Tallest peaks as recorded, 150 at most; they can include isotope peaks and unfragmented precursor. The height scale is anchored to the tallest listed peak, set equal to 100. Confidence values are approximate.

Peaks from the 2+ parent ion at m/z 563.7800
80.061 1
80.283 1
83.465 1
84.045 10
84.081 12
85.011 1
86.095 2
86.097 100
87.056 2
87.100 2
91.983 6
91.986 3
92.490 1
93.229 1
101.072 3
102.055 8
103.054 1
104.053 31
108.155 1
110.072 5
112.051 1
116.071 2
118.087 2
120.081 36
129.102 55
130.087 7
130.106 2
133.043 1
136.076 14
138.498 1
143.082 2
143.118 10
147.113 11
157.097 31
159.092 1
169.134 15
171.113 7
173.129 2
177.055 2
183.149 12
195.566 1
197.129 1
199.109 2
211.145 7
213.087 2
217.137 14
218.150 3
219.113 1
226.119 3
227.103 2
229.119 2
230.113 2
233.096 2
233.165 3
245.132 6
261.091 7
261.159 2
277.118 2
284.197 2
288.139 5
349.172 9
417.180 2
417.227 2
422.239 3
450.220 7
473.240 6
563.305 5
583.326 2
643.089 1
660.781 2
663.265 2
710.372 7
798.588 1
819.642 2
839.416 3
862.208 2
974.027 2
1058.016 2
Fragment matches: 147.113 is y1+ +K, 349.172 is y3+ +SD, 450.220 is y4+ +T, 710.372 is y6+ +FL, 839.416 is y7+ +E, 157.097 is b1+ +(carb)-L, 288.139 is b2+ +M, 417.180 is b3+ +E, 130.087 is y1-NH3+, 129.102 is a1+, 233.096 is ME-CO internal, 233.165 is FL-CO internal, 261.091 is ME internal, 261.159 is FL internal, 277.118 is EF internal, 84.045 is imm. E-H2O, 84.081 is imm. K-NH3, 86.097 is imm. L/I, 102.055 is imm. E, 104.053 is imm. M, 120.081 is imm. F, 87.100 is imm. L/I isotope, 130.106 is a1+ isotope
Candidate: (carb)-LMEFLTSDK
Confidence: 90%
PTMs: carbamylation on the N-terminus; Chemical formula: C49H79N11O17S; Calculated mass: 1125.5376 Da; Mass error: +6.9 ppm; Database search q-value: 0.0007; Order not fixed by the main ion series: F4-L5, S7-D8

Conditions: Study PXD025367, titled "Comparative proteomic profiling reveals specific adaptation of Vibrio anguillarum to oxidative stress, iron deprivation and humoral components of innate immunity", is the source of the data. Sample from Vibrio anguillarum. Digestion enzyme: trypsin. Spectra were recorded on Q Exactive using HCD fragmentation.